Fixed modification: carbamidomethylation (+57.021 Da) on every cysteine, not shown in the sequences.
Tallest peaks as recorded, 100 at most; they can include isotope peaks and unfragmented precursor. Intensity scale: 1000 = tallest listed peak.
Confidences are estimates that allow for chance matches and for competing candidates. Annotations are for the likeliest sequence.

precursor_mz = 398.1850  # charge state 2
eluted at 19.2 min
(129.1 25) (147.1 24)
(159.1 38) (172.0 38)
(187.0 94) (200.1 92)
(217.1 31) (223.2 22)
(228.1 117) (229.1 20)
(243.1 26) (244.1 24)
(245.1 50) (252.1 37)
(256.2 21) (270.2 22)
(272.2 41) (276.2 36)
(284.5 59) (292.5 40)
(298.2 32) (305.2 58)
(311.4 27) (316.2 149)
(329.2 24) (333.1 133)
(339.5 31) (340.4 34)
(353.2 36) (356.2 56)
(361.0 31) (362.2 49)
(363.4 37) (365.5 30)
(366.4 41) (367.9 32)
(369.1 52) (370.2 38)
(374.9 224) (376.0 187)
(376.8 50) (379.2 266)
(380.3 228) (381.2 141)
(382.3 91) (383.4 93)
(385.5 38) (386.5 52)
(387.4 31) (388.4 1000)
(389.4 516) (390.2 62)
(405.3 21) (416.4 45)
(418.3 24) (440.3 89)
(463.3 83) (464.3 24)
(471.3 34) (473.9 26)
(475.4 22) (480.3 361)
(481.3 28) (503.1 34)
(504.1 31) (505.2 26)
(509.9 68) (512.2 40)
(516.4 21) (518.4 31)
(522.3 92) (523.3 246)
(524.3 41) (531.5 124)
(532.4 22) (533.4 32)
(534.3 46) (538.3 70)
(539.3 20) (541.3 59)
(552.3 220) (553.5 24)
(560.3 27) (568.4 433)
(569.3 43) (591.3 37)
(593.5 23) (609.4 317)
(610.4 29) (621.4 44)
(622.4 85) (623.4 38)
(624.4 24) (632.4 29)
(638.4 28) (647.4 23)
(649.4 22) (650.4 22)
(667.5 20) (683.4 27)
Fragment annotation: y3 = 333.1, y4 = 480.3, y5 = 609.4, b2 = 187.0, b3 = 316.2, b4 = 463.3, b5 = 534.3, b6 = 621.4, y5-H2O = 591.3, b3-H2O = 298.2, b4 isotope = 464.3, y4 isotope = 481.3, y5 isotope = 610.4
First choice: DAEFASR
Confidence in the match: secure, 99%
Could also be: none close
Elemental formula: C33H50N10O13
Theoretical neutral mass: 794.3559 Da
Precursor mass error: -0.5 ppm
Intensity explained: 17%
Bond coverage: 5 of 6
Source protein: Metallo-beta-lactamase superfamily protein (TS59_0332, A0AAE2EJF7)
Location: 192-198
Measured neutral mass: 794.355 Da

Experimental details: The study covers Mycoplasmoides genitalium G37 and Mycoplasma mycoides subsp. capri str. GM12. Sample conditions: strain: JCVI-Syn3A; material: membrane-enriched cell fraction; genotype: synthetic minimal genome; medium: SP4 medium with 3 mg/mL maltose; time: stationary phase; extract: trypsin/Lys-C digest, C18 cleanup. Peptides were produced with trypsin as the protease. The measurements were made on LTQ Orbitrap Velos Pro. MS2 resolution: low (0.5 m/z tolerance).